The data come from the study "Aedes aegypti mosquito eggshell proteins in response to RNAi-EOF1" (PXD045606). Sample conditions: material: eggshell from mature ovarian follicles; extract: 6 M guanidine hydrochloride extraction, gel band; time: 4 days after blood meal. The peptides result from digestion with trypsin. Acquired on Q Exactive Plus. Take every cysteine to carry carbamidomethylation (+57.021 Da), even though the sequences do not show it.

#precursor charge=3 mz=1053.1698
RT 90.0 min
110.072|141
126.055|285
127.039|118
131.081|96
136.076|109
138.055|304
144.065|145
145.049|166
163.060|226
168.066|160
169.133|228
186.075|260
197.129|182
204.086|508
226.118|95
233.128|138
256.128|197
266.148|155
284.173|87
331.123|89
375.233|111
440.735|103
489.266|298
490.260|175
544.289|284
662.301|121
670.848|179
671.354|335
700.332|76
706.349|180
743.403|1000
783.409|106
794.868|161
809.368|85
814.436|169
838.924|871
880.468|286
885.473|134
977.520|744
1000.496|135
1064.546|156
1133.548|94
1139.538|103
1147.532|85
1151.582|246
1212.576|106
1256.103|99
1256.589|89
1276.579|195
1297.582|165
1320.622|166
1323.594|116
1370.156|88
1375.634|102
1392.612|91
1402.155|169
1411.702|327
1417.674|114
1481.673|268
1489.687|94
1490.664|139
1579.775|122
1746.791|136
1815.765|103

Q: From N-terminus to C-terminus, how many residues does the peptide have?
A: The peptide is 29 residues long.

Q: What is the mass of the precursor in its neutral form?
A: 3156.488 Da, from (m/z − 1.00728) × 3.

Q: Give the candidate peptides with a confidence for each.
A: {"SAPVYESM(ox)RPYPSPPAPYSSPPPAAPYHK": "secure"}

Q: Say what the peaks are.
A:
838.924 y16^2+
977.520 y9
1411.702 y13
489.266 y9^2+
880.468 y8
544.289 y4
1481.673 b13
1151.582 y11
169.133 int(PV-28)
256.128 b3
197.129 int(PV)
706.349 y13^2+
1402.155 y25^2+
1320.622 y24^2+
1297.582 b11
1064.546 y10
266.148 int(PPA)
110.072 Imm-H
1746.791 b16
1579.775 y15
1417.674 b13-64
136.076 Imm-Y
783.409 y7
1212.576 y22^2+
1139.538 b21^2+
440.735 y8^2+
1256.103 y23^2+
131.081 a2
1370.156 y25-64^2+
284.173 y2

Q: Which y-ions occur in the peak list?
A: y2, y4, y7, y8, y9, y10, y11, y13, y15, y16, y22, y23, y24 and y25.

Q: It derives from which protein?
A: AAEL011300-PA (AaeL_AAEL011300, Q16QG0), residues 138 to 166.

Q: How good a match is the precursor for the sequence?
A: Calc. m/z 1053.1744, error -4.4 ppm.